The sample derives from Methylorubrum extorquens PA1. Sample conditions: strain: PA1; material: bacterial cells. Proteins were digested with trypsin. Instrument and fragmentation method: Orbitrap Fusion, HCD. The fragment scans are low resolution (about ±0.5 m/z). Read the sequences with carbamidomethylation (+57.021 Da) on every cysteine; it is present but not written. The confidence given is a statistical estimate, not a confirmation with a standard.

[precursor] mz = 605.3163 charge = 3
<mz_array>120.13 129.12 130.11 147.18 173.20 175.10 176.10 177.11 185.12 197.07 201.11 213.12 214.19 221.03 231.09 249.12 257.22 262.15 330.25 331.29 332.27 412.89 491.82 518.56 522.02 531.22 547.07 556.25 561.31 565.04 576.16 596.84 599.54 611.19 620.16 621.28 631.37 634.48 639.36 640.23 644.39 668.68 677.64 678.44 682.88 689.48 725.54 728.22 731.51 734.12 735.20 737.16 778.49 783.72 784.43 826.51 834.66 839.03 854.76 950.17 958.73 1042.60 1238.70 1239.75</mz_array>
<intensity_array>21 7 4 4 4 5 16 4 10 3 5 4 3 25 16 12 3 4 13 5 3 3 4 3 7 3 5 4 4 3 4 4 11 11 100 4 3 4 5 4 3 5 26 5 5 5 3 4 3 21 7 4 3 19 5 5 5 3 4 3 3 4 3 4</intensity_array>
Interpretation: FTVIDPVDTHKDLADK
Confidence: 99%
PTMs: none; Monoisotopic mass: 1812.9258 Da; Precursor error: +0.7 ppm; Explained intensity: 63%; Backbone bonds with an ion: 10 of 15; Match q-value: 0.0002; Neutral mass: 1812.927 Da; Residues whose order the peaks leave open: F1-T2, P6-V7, D8-T9, D12-A14
Marked peaks:
  147.18 y1
  262.15 y2
  561.31 y5
  689.48 y6
  826.51 y7
  1042.60 y9
  522.02 y9(2+)
  1238.70 y11
  620.16 y11(2+)
  677.64 y12(2+)
  734.12 y13(2+)
  783.72 y14(2+)
  249.12 b2
  576.16 b5
  129.12 y1-H2O
  231.09 b2-H2O
  330.25 b3-H2O
  221.03 a2
  611.19 y11-H2O(2+) or y11-NH3(2+)
  599.54 p-H2O(3+)
  120.13 imm. F